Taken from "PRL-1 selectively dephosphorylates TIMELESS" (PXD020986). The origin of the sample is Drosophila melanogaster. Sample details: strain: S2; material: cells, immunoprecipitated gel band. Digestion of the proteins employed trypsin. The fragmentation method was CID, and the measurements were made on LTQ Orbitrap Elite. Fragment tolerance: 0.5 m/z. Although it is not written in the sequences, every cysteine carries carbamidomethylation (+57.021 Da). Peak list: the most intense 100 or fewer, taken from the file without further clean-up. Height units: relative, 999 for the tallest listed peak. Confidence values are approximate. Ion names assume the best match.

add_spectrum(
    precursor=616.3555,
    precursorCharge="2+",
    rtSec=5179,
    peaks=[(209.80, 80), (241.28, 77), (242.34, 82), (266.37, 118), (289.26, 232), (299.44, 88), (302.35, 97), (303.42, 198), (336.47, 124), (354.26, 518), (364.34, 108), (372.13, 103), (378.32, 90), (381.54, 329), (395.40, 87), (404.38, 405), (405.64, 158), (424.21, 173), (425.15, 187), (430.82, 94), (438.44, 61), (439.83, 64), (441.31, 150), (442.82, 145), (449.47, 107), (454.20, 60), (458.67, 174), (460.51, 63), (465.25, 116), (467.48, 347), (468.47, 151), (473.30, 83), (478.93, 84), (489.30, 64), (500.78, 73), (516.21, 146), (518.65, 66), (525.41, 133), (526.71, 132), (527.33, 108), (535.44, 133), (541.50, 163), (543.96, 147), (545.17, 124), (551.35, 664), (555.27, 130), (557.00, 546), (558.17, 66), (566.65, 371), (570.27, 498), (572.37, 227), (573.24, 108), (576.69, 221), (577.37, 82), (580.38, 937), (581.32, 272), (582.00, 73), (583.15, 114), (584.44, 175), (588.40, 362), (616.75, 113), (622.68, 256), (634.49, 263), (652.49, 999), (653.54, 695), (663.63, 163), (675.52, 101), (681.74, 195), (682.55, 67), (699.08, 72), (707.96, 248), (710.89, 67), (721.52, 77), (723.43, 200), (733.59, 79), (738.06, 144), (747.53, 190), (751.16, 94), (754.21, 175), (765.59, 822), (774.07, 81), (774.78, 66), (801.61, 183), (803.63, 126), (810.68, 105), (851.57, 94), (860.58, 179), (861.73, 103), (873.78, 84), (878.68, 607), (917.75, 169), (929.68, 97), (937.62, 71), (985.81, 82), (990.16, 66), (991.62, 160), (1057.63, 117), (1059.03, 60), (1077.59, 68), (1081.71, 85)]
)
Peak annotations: 303.42 y2, 404.38 y3, 551.35 y4, 652.49 y5, 765.59 y6, 878.68 y7, 439.83 y7²⁺, 991.62 y8, 241.28 b2, 354.26 b3, 467.48 b4, 580.38 b5, 681.74 b6, 929.68 b8, 1057.63 b9, 336.47 b3-H2O, 449.47 b4-H2O, 663.63 b6-H2O, 810.68 b7-H2O, 581.32 b5+i, 682.55 b6+i
Call: [Formyl]-VLLLLTM[Oxidation]TQR
Probability: 0.85
Competing matches: other, 0.15
Mods: formylation on the N-terminus and oxidation on M7 | Formula: C54H98N14O16S | Calculated monoisotopic mass: 1230.7006 Da | Mass error: -3.4 ppm | Share of listed intensity explained: 38% | Bond coverage: 8 of 9 | Observed mass: 1230.696 Da